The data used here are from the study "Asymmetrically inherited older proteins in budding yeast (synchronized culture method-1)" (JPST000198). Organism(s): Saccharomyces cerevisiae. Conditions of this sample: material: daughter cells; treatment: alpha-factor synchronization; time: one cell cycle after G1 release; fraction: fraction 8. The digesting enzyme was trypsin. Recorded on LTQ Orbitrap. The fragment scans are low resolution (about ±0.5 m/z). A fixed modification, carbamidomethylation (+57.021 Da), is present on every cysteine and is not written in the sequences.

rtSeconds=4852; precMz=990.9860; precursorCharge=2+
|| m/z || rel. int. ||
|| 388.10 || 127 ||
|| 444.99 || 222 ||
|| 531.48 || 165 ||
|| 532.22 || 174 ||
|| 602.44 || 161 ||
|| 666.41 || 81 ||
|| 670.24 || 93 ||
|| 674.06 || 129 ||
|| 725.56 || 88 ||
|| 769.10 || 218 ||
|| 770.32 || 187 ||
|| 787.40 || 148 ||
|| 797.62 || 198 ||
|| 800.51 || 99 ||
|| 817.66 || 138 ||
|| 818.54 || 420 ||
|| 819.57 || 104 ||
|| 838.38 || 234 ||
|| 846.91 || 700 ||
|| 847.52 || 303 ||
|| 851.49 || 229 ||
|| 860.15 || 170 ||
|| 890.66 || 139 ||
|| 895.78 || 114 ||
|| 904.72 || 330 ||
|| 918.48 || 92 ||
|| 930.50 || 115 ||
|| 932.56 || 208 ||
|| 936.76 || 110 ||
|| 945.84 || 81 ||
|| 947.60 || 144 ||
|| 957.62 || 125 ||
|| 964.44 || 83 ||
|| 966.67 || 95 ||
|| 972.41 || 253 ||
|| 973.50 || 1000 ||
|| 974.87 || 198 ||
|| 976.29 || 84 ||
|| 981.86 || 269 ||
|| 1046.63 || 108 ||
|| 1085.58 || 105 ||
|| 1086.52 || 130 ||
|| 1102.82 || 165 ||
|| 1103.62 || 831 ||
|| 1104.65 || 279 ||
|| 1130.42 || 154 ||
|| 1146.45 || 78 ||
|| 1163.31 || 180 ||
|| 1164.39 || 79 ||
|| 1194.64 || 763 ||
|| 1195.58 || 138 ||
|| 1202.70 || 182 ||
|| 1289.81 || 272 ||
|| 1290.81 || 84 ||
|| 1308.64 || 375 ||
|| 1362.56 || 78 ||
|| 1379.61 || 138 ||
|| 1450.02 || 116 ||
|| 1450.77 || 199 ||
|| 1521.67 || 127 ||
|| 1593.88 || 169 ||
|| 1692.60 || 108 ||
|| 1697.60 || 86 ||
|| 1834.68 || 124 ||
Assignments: 388.10 = y3, 666.41 = y5, 851.49 = y7, 1194.64 = y10, 1308.64 = y11, 1379.61 = y12, 1450.77 = y13, 1521.67 = y14, 531.48 = b5, 602.44 = b6, 787.40 = b8, 1130.42 = b11, 1593.88 = b15, 1362.56 = y12-NH3, 981.86 = precursor-H2O 2+, 1195.58 = y10 isotope
First choice: CSVIAAANPVFGQYDVNR
P(correct): 99%
Other possibilities: n/a
Chemical formula: C86H133N25O27S
Share of listed intensity explained: 26%
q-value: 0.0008
Taxon: Saccharomyces cerevisiae
Order not fixed by the main ion series: C1-I4, P9-F11, G12-Q13, Y14-D15, V16-R18